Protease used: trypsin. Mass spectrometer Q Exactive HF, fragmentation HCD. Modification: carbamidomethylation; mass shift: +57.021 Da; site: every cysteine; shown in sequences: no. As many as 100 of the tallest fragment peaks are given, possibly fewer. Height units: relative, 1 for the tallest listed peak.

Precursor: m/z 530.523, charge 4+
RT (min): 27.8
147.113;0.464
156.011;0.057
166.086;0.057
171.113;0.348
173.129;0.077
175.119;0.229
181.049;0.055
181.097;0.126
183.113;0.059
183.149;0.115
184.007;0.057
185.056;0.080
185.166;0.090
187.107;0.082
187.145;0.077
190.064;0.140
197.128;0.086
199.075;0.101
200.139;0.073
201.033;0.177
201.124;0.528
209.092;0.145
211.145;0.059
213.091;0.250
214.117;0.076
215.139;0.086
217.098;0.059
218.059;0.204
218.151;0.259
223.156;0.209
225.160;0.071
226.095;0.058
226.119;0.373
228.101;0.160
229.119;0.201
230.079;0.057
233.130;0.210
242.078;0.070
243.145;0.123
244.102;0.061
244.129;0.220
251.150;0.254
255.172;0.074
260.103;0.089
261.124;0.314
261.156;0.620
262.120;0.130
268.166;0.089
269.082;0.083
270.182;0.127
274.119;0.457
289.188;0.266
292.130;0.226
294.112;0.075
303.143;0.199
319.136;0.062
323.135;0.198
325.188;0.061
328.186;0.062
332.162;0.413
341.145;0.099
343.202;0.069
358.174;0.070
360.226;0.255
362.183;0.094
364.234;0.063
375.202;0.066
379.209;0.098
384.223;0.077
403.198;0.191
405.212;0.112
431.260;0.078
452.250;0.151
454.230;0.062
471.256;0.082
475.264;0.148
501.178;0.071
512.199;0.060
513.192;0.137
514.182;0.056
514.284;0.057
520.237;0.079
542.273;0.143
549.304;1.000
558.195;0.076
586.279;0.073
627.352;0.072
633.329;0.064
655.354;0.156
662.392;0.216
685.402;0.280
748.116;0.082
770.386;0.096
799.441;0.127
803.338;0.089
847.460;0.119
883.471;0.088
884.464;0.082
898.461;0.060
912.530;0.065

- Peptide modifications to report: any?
  Modifications to report: none.

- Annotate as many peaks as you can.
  [(147.113, "y1"), (218.151, "y2"), (289.188, "y3"), (452.250, "y4"), (549.304, "y5"), (662.392, "y6"), (799.441, "y7"), (912.530, "y8"), (218.059, "b2"), (803.338, "b7"), (200.139, "y2-H2O"), (201.124, "y2-NH3"), (558.195, "b5-NH3"), (190.064, "a2"), (332.162, "internal-PYA"), (358.174, "internal-DNK"), (364.234, "internal-IHI"), (379.209, "internal-QIH"), (403.198, "internal-PYAA"), (405.212, "internal-IYQ"), (471.256, "internal-DNKI"), (520.237, "internal-DIYQ"), (542.273, "internal-YQIH")]

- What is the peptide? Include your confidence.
  GCDNKIDIYQIHIPYAAK
Confidence: 99%
Other candidates: -

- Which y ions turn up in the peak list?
  y1, y2, y3, y4, y5, y6, y7 and y8.

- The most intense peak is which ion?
  The ion at m/z 549.304 is y5, corresponding to the last 5 residues (PYAAK), charge 1+.

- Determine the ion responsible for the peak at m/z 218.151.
  Identity of m/z 218.151: y2 - the last 2 residues (AK), charge 1+.